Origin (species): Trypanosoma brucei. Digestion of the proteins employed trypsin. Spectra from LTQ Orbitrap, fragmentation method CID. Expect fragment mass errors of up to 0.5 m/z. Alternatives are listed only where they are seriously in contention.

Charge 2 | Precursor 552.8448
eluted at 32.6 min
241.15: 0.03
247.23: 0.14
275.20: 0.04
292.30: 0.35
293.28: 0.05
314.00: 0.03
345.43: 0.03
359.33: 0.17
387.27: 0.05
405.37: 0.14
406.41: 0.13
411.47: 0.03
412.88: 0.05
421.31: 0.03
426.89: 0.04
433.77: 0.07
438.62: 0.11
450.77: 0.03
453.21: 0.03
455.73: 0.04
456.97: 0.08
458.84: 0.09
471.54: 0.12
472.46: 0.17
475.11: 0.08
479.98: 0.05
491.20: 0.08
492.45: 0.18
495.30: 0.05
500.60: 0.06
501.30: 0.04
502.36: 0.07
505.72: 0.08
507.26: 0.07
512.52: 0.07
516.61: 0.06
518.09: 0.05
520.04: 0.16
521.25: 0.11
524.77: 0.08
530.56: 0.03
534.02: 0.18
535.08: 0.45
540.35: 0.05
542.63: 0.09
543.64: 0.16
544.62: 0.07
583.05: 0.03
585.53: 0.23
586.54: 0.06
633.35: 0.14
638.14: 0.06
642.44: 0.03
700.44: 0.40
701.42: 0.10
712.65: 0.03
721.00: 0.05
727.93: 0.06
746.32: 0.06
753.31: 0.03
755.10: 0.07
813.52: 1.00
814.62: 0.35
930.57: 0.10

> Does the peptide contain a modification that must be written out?
No modifications to list.

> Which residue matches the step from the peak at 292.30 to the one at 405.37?
Observed 113.07, residue mass 113.08, matched to leucine or isoleucine (L/I).

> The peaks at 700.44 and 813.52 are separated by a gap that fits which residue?
Spacing 113.08 -> leucine or isoleucine (L/I), residue mass 113.08.

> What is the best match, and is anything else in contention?
  YKLDIIALR, very high, 99%

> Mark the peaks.
275.20 is b2-NH3 | 292.30 is b2 | 359.33 is y3 | 387.27 is b3-H2O | 405.37 is b3 | 471.54 is y8++ | 472.46 is y4 | 502.36 is b4-H2O | 543.64 is p-H2O++ | 585.53 is y5 | 586.54 is y5 isotope | 633.35 is b5 | 700.44 is y6 | 701.42 is y6 isotope | 813.52 is y7 | 814.62 is y7 isotope | 930.57 is b8

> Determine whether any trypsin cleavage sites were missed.
1 left uncut: after K2.

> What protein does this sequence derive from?
Eukaryotic peptide chain release factor subunit 1 (ERF1, Q9NAX8), residues 418 to 426.

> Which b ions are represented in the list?
b2, b3, b5 and b8.